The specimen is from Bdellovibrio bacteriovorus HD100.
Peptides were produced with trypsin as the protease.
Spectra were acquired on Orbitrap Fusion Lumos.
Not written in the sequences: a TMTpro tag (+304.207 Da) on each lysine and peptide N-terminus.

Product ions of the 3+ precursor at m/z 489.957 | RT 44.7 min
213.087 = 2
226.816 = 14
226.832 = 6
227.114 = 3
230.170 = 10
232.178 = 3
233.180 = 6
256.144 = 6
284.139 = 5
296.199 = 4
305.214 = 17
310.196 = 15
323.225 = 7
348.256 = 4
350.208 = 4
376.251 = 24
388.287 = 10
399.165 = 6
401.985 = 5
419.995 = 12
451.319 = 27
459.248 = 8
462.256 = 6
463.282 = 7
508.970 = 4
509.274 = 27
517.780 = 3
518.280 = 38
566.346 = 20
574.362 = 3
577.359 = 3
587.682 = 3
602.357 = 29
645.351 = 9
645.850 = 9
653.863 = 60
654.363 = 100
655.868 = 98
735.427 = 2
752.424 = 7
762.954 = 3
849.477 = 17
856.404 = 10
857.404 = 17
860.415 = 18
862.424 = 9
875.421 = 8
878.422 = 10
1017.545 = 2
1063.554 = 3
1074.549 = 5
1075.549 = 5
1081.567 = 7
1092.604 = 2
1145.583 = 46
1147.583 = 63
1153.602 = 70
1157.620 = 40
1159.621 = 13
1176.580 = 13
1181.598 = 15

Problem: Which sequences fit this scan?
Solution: ASRPWDK
Estimated confidence: near certain, 99%
Lower-ranked matches: -

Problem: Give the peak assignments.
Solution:
tag ion	305.214
b(3)++	310.196
a(1)+	348.256
b(4)-NH3++	350.208
b(1)+	376.251
y(1)+	451.319
b(2)+	463.282
b(6)++	509.274
y(2)+	566.346
b(3)-NH3+	602.357
y(3)+	752.424
y(4)+	849.477
b(6)+	1017.545
y(6)+	1092.604

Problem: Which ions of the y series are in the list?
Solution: y1, y2, y3, y4 and y6.

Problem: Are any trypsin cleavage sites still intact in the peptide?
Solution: Missed sites: 0.